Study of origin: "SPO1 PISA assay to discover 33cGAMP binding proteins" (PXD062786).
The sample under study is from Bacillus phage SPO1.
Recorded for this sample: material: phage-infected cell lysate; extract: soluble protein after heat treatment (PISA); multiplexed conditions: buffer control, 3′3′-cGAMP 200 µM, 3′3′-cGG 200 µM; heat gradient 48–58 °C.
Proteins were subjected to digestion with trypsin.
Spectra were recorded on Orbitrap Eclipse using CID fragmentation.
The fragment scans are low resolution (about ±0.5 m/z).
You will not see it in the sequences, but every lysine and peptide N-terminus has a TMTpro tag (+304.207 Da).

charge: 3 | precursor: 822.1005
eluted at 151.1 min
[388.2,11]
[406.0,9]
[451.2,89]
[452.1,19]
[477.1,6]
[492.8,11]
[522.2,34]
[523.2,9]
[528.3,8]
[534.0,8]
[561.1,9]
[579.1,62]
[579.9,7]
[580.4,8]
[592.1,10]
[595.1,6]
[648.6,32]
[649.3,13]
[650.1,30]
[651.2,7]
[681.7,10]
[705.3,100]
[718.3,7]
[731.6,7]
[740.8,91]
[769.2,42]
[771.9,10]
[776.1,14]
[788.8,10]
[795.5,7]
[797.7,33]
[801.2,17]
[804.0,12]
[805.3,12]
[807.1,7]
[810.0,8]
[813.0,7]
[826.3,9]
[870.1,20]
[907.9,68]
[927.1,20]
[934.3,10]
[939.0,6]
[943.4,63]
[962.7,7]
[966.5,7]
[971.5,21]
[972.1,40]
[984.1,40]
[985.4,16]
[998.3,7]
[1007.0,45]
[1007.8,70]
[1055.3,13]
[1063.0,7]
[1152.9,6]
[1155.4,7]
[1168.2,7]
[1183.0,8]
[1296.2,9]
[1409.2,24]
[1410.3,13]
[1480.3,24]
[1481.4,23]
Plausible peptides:
1. AETVAYEDLLAGGGM[Dioxidation]AGAK [90%]
Calculated mass: 2463.2812 Da; Mass error: -0.6 ppm; Share of listed intensity explained: 75%; Measured neutral mass: 2463.280 Da; Order not fixed by the main ion series: A1-A5, E7-D8
Marked peaks: 451.2 = y1; 452.1 = y1 M+1; 477.1 = a2; 492.8 = y8++; 522.2 = y2; 523.2 = y2 M+1; 528.3 = y9++; 561.1 = y3-H2O; 579.1 = y3; 592.1 = b8++; 648.6 = b9++; 650.1 = y4; 651.2 = y4 M+1; 705.3 = b10++ or b4; 731.6 = b11-H2O++; 740.8 = b11++; 769.2 = b12++; 776.1 = b5; 788.8 = b13-H2O++; 797.7 = b13++; 813.0 = y5; 826.3 = b14++; 870.1 = y6; 907.9 = b15++; 927.1 = y7; 934.3 = b16-H2O++; 939.0 = b6; 943.4 = b16++; 962.7 = b17-H2O++; 972.1 = b17++; 984.1 = y8; 998.3 = b18-H2O++; 1007.8 = b18++; 1055.3 = y9; 1155.4 = a8; 1168.2 = y10; 1296.2 = b9